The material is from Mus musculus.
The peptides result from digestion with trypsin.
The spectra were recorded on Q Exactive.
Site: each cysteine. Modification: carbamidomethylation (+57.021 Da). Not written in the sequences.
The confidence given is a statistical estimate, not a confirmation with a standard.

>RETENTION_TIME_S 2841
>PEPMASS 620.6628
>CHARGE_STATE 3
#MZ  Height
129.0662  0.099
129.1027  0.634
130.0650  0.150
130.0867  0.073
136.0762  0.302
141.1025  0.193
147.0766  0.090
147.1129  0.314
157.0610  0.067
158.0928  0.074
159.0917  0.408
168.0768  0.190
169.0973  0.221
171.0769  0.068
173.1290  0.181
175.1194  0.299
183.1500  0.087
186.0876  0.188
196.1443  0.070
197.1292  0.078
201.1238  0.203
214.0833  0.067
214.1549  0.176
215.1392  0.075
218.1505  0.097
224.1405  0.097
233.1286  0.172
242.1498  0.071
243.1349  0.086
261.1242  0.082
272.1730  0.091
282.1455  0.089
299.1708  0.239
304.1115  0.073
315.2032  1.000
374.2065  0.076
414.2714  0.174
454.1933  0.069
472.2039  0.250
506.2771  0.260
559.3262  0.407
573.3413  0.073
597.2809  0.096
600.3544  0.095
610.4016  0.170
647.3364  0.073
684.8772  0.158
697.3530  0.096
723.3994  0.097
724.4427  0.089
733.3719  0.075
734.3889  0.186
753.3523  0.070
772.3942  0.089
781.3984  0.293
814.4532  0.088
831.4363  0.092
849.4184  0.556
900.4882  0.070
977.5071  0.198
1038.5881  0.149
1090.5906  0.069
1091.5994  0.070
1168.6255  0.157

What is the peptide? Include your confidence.
QGLPATSDIKDIDSLMR
Estimated probability: 90%

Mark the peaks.
y7 = 849.4184, y1 = 175.1194, y14(2+) = 781.3984, y4 = 506.2771, int. PATSD = 472.2039, b3 = 299.1708, y8 = 977.5071, b2-18 = 168.0768, b2 = 186.0876, y6 = 734.3889, y12(2+) = 697.3530, y14-18(2+) = 772.3942, b3-17 = 282.1455, a2 = 158.0928, int. TSD = 304.1115, b8-17 = 753.3523, y9 iso1 = 1091.5994, y9 = 1090.5906

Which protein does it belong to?
Phospholipid-transporting ATPase IA (Atp8a1, P70704), residues 198 to 214.

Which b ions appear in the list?
b2 and b3.